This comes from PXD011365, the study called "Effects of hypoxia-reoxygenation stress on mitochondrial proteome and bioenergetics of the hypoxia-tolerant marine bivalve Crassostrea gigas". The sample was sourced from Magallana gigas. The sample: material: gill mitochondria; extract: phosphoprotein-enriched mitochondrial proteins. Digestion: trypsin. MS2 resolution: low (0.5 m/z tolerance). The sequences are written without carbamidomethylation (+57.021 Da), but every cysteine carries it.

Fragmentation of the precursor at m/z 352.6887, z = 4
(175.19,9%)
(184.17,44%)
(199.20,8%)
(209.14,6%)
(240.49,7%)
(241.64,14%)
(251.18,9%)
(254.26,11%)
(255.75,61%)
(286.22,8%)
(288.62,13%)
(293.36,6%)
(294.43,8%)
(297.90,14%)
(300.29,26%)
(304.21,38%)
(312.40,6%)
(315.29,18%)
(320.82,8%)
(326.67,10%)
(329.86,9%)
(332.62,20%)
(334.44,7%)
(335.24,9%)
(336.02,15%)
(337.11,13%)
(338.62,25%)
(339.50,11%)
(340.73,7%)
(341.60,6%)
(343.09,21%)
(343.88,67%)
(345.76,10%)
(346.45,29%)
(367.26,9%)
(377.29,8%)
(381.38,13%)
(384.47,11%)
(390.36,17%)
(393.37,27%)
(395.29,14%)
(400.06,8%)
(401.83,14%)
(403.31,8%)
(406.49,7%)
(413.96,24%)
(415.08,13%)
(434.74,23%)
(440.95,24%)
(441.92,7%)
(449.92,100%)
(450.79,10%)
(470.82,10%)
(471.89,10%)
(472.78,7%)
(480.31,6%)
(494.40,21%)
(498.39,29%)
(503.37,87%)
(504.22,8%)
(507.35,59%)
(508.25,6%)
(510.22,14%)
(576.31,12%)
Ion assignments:
175.19,y1+ +R
304.21,y2+ +E
403.31,y3+ +V
393.37,y6++ +RPE
449.92,y7++ +L
507.35,y8++ +D
209.14,b2+ +AH
395.29,b4+ +SV
510.22,b5+ +D
255.75,b5++
312.40,b6++ +L
390.36,b7++ +R
503.37,b9++ +PE
Best candidate: AHSVDLRPEVER
P(correct): 99%
Lower-ranked matches: none found
Modifications: none
Formula: C59H98N20O20
Share of listed intensity explained: 38%
Bond coverage: 8 of 11
Precursor neutral mass: 1406.726 Da
Residues whose order the peaks leave open: A1-H2, S3-V4, P8-E9